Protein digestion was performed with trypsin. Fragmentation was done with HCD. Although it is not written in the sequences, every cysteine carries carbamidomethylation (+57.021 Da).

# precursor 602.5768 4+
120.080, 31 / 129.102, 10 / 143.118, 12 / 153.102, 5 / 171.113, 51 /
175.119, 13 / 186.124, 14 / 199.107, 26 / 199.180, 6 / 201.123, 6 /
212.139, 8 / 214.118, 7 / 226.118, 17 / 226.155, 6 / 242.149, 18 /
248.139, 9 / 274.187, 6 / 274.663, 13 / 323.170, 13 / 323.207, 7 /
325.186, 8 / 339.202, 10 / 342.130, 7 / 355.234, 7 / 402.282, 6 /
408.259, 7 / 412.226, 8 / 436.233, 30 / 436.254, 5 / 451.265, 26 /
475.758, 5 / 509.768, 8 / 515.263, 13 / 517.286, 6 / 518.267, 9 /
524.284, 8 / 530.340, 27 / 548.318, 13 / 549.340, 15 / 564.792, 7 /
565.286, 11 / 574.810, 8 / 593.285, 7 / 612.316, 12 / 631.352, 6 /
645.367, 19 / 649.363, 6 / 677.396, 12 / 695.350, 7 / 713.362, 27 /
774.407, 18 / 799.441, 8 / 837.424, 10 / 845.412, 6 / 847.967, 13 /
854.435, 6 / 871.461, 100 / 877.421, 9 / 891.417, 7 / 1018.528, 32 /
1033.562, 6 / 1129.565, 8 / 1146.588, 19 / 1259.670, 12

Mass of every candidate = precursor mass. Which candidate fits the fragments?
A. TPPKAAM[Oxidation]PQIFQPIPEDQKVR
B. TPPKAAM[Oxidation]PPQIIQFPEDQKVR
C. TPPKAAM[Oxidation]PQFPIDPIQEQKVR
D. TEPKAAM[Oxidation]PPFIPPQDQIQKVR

The answer is B.

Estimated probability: 99%
Explained peaks: 871.461 = y_7 | 171.113 = a_2 | 1018.528 = y_8 | 120.080 = imm. F | 436.233 = y_7^2+ | 530.340 = y_4 | 713.362 = b_7 | 199.107 = b_2 | 1146.588 = y_9 | 645.367 = y_5 | 242.149 = int QI | 774.407 = y_6 | 226.118 = int PQ | 549.340 = int PPQII | 274.663 = b_6-H2O^2+ | 548.318 = b_6-H2O | 515.263 = int PKAAM[Oxidation] | 323.170 = int PPQ | 847.967 = y_14^2+ | 175.119 = y_1 | 1259.670 = y_10 | 612.316 = int PPKAAM[Oxidation] | 677.396 = int PPQIIQ | 565.286 = y_9-NH3^2+ | 339.202 = int PQI | 518.267 = b_10^2+ | 1129.565 = y_9-NH3 | 509.768 = y_8^2+ | 574.810 = b_11^2+ | 799.441 = y_13^2+ | 564.792 = y_9-H2O^2+ | 355.234 = int QII | 695.350 = b_7-H2O | 323.207 = int PPK | 342.130 = int PED | 631.352 = b_12^2+ | 649.363 = b_7-CH4SO | 274.187 = y_2 | 226.155 = int PK | 854.435 = y_7-NH3 | 402.282 = y_3 | 436.254 = int PPQI